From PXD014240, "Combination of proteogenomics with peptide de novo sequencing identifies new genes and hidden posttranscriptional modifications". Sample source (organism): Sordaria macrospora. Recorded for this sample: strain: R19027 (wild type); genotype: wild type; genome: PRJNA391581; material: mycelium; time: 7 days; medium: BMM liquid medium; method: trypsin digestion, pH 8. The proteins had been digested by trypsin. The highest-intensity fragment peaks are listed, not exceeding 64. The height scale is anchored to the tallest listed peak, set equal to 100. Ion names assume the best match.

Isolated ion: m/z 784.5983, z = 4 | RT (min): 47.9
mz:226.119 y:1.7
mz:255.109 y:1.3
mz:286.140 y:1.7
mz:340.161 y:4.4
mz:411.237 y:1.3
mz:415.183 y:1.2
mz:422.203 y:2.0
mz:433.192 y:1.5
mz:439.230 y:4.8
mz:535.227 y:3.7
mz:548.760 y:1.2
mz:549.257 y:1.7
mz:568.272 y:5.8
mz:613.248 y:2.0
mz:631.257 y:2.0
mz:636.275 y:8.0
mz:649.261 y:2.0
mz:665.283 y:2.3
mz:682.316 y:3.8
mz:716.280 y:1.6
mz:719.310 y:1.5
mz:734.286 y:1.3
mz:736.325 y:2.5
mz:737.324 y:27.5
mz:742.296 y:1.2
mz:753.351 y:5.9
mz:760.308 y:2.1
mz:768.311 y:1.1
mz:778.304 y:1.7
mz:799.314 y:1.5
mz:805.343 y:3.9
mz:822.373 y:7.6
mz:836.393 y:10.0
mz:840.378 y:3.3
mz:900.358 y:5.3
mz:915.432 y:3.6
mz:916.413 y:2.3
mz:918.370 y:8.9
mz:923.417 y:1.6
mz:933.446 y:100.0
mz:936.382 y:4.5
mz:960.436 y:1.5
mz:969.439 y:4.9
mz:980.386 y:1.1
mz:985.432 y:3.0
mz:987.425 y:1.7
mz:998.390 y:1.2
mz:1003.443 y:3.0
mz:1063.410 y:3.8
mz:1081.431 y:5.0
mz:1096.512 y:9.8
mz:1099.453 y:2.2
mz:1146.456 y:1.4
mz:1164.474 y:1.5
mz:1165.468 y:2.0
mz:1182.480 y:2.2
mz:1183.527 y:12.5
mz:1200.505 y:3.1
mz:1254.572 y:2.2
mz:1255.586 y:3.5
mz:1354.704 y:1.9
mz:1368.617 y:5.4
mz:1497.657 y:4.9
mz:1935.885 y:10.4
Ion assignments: y4 535.227, y5 +T 636.275, y6 +T 737.324, y7 +V 836.393, y8 +P 933.446, y9 +Y 1096.512, y9(2+) 548.760, y10 +S 1183.527, y11 +A 1254.572, y12 +N 1368.617, y13 +E 1497.657, y18 1935.885, b4 433.192, b6 +SE 649.261, b7 +E 778.304, b9 +GT 936.382, b10 +Y 1099.453, b11 +T 1200.505, y6-H2O 719.310, y8-H2O 915.432, y8-NH3 916.413, b3-H2O 286.140, b4-H2O 415.183, b6-H2O 631.257, b7-H2O 760.308, b9-H2O 918.370, b10-H2O 1081.431, b11-H2O 1182.480, internal PGA 226.119, internal PGAN 340.161, internal PGANV 439.230, internal PGANVE 568.272
Sequence: TTTESEEGTYTPGANVENASYPVTTC[+57.0215]AER
Assignment confidence: 0.99
Mods: carbamidomethylation on C26 | Calculated mass: 3134.3622 Da | Share of listed intensity explained: 76% | Bonds covered: 16 of 28 | From protein: CMP/dCMP-type deaminase domain-containing protein (SMACR_12837, A0A8S8ZZ39) | Location: 72-100 | Species: Sordaria macrospora